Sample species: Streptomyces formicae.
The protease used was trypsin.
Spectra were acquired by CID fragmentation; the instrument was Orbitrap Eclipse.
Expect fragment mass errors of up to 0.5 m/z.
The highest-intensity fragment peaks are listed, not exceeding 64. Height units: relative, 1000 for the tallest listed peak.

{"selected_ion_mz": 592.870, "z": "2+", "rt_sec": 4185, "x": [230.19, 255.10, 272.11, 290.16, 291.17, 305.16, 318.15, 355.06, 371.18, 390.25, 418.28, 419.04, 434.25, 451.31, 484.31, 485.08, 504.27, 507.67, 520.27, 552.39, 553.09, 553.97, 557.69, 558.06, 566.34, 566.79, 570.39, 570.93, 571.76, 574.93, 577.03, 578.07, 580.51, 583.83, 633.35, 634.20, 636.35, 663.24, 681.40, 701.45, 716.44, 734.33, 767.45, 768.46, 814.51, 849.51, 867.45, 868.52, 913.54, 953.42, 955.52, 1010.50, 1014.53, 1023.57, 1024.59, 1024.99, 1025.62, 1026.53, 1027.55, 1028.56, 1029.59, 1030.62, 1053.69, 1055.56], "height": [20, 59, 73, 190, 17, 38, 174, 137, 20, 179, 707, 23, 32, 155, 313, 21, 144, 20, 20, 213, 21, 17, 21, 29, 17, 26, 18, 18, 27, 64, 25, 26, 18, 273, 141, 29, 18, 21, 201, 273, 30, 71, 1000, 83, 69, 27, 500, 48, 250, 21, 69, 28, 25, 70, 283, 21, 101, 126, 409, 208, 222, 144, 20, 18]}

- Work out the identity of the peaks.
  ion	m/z
y2+ +PR	272.11
y3+ +V	371.18
y4+ +L	484.31
y7+ +PGE	767.45
b1+ +(tmtpro)-I	418.28
b4+ +PGE	701.45
b5+ +L	814.51
b6+ +V	913.54
b7+ +P	1010.50
y2-NH3+	255.10
a1+	390.25
precursor-H2O++	583.83
y7+ iso1	768.46

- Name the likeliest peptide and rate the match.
  (tmtpro)-IPGELVPR (0.99)